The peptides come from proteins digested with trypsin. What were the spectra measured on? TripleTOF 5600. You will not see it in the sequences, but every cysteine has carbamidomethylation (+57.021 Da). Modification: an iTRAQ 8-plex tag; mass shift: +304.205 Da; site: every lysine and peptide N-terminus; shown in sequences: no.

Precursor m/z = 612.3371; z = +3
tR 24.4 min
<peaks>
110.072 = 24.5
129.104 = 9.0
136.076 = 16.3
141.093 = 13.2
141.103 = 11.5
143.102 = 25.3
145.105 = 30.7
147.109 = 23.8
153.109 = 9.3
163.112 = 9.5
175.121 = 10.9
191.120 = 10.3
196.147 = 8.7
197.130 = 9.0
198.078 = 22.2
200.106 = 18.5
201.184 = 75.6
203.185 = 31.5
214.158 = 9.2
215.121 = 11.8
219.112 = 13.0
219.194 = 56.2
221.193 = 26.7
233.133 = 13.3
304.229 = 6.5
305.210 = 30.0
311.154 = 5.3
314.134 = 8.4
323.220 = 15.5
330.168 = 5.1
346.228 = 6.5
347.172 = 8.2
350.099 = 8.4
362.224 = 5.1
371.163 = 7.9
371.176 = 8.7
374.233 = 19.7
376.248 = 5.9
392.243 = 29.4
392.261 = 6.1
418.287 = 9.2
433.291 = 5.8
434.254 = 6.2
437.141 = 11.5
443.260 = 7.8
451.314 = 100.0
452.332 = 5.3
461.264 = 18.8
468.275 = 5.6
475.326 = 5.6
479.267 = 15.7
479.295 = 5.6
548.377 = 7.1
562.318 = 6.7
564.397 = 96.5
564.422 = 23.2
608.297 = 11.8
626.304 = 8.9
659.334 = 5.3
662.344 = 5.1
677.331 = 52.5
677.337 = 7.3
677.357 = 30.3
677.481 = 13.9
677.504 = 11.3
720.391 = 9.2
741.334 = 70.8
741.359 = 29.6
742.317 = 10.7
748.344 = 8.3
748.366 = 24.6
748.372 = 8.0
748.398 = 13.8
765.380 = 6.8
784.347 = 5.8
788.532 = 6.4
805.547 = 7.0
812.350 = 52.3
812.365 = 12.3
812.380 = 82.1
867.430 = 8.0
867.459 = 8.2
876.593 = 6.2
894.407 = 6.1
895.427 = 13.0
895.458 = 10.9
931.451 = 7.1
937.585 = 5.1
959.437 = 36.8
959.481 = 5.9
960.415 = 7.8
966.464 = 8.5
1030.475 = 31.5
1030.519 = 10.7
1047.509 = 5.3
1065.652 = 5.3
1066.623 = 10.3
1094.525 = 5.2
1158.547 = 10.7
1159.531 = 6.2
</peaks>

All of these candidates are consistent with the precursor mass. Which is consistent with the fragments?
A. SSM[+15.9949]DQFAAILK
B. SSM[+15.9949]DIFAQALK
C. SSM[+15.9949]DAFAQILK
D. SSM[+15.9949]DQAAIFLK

Candidate C: SSM[+15.9949]DAFAQILK.

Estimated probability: 0.99
Assigned peaks:
| m/z | ion |
|---|---|
| 305.210 | tag ion |
| 347.172 | internal-FAQ |
| 350.099 | internal-SM[+15.9949]D |
| 392.243 | b1 |
| 451.314 | y1 |
| 461.264 | b2-H2O |
| 479.267 | b2 |
| 564.397 | y2 |
| 608.297 | b3-H2O |
| 626.304 | b3 |
| 677.337 | b4-CH4SO |
| 677.481 | y3 |
| 741.334 | b4 |
| 748.372 | b5-CH4SO |
| 805.547 | y4 |
| 812.380 | b5 |
| 959.437 | b6 |
| 1030.475 | b7 |
| 1158.547 | b8 |